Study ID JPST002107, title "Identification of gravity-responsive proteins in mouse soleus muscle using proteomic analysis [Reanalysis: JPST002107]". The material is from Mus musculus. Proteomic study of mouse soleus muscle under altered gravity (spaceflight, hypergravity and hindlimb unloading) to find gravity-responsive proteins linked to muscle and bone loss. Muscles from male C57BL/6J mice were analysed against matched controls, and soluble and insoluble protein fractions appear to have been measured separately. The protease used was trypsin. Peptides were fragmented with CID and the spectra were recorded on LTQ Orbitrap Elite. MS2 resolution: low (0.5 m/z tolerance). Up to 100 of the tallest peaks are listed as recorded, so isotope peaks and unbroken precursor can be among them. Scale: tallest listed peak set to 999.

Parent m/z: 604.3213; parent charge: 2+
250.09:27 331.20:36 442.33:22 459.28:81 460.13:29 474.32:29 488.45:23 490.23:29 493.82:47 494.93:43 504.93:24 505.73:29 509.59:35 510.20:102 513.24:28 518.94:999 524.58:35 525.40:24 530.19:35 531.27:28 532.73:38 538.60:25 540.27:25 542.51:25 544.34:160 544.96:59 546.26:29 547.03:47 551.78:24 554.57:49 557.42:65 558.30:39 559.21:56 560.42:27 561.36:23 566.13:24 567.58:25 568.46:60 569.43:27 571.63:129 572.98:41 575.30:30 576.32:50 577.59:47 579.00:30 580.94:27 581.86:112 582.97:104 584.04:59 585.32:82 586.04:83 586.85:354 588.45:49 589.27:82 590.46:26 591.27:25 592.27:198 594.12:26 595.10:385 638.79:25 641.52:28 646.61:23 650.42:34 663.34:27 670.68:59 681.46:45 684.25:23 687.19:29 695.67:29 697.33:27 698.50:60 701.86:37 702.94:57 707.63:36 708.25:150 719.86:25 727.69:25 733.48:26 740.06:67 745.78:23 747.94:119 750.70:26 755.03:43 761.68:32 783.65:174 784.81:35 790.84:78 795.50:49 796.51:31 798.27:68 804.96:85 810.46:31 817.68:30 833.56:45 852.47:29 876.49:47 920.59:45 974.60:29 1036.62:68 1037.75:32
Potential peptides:
1) VVN(deam)VSSM(ox)VSLR [40%]
2) FALKEEDISR [15%]
Neutral mass: 1206.628 Da
Explained peaks, assuming the first:
y4	474.32
p-H2O^2	595.10
y6	708.25
y7	795.50
y7 13C	796.51
y8-H2O	876.49
b9	920.59